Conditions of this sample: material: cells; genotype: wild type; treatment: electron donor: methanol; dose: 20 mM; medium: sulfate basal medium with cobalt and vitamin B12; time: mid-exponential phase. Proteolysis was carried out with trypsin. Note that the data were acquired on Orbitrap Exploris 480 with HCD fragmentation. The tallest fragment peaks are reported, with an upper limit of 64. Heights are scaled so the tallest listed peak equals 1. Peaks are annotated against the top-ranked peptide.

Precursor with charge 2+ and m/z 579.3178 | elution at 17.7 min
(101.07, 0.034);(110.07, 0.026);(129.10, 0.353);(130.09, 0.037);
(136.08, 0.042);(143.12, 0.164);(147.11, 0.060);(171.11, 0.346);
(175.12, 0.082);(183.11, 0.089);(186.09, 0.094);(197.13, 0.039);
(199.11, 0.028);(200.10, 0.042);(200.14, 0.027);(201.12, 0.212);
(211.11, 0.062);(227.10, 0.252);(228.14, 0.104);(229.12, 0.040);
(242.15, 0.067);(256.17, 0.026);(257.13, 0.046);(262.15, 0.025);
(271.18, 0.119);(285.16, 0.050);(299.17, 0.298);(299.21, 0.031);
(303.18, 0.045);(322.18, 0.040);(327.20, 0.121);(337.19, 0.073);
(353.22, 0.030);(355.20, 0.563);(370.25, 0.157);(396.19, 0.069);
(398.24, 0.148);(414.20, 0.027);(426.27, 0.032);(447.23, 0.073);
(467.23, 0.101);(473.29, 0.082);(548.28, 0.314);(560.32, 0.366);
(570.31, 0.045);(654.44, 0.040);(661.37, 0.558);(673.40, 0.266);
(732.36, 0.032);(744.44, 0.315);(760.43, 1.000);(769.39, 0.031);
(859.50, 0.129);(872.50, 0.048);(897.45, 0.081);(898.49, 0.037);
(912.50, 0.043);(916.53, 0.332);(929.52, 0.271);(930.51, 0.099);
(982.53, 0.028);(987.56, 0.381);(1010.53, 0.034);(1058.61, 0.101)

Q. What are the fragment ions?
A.
101.07 → immonium Q
175.12 → y1
201.12 → a2
211.11 → b2-H2O
229.12 → b2
257.13 → int(GQA)
285.16 → int(VGQ)
303.18 → y2
396.19 → b4-H2O
414.20 → b4
467.23 → b5-H2O
473.29 → y4
560.32 → y5
570.31 → precursor-H2O²⁺
673.40 → y6
744.44 → y7
872.50 → y8
912.50 → y9-NH3
929.52 → y9

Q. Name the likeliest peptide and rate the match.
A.
  EVGQAISGIQR	0.99
Likely co-fragmented peptide: VAAGVVITNASR (2+, m/z 579.34): b2 171.11, b3 242.15, y2 262.15, b4 299.17, b5 398.24, y4 447.23, y5 548.28, y6 661.37, y7 760.43, y8 859.50, y9 916.53, y10 987.56, y11 1058.61